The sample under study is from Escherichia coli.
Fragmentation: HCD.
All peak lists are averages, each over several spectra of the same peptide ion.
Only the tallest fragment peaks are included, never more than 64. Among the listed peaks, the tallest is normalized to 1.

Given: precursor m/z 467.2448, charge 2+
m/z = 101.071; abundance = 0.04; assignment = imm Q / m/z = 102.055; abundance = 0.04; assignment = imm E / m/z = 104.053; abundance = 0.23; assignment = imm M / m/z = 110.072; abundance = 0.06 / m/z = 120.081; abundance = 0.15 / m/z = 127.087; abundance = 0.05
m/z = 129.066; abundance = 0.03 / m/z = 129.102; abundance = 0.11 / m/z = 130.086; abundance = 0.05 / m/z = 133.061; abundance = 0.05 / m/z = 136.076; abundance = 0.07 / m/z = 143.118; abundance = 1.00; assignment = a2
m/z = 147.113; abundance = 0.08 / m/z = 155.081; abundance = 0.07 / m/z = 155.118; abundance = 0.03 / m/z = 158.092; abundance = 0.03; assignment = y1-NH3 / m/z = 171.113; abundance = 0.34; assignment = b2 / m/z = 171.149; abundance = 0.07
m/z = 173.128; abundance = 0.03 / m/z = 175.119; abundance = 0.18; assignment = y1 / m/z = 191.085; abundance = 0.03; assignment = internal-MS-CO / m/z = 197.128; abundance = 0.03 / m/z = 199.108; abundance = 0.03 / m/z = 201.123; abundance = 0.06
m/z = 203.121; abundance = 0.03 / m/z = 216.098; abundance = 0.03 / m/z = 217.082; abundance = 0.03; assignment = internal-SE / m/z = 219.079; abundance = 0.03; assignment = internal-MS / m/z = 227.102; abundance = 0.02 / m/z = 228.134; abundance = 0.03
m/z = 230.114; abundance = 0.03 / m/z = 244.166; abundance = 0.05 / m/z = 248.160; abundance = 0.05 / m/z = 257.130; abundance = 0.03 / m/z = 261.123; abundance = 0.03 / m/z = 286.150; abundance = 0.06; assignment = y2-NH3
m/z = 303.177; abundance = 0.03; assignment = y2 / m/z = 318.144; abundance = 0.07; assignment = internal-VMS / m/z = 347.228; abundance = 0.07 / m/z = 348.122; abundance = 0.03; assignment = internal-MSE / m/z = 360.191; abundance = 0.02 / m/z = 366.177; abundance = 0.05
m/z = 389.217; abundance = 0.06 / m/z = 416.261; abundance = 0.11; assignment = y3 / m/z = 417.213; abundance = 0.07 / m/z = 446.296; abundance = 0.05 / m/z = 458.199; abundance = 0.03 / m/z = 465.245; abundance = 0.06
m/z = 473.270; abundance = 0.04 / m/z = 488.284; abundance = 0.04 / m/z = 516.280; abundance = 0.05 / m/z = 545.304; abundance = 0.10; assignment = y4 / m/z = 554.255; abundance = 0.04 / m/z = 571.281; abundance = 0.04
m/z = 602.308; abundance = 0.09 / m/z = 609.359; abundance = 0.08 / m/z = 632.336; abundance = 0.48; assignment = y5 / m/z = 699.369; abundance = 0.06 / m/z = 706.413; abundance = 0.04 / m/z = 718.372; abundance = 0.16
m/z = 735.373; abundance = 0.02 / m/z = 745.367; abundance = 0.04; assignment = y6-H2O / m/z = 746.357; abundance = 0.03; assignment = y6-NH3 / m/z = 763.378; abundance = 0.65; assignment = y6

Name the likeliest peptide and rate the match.
1) AVMSELQR (very high, 99%)

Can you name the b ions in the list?
b2.

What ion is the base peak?
Ion a2 is the peak at m/z 143.118: the first 2 residues (AV), charge 1+, minus CO.

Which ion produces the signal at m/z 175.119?
m/z: 175.119 | Ion: y1 | Description: the last residue (R), charge 1+